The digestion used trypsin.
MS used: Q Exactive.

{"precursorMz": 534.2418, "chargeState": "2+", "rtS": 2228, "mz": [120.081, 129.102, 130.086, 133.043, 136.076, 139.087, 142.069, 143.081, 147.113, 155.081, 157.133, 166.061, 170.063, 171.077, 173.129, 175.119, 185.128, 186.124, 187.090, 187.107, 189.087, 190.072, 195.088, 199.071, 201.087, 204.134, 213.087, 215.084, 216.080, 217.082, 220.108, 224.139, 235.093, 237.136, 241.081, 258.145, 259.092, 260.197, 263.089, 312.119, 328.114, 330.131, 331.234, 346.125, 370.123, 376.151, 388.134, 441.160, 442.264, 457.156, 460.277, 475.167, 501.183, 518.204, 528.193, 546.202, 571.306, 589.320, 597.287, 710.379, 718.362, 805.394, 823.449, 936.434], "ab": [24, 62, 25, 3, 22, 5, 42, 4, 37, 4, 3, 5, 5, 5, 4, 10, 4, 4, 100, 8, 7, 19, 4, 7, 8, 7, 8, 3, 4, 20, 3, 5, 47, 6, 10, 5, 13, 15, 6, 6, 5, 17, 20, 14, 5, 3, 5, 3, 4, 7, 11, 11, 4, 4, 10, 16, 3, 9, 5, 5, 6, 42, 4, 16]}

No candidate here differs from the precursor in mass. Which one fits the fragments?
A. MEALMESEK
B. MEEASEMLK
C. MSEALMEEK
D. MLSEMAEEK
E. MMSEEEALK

E - MMSEEEALK.

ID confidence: 0.99
Peak assignments: y1-H2O at 129.102, y1-NH3 at 130.086, y1 at 147.113, a2 at 235.093, y2 at 260.197, b2 at 263.089, internal-EEA-H2O at 312.119, internal-SEE-H2O at 328.114, internal-EEA at 330.131, y3 at 331.234, internal-SEE at 346.125, internal-EEE-H2O at 370.123, internal-EEE at 388.134, y4-H2O at 442.264, y4 at 460.277, internal-SEEE at 475.167, y5-H2O at 571.306, y5 at 589.320, y6 at 718.362, y7 at 805.394, y8 at 936.434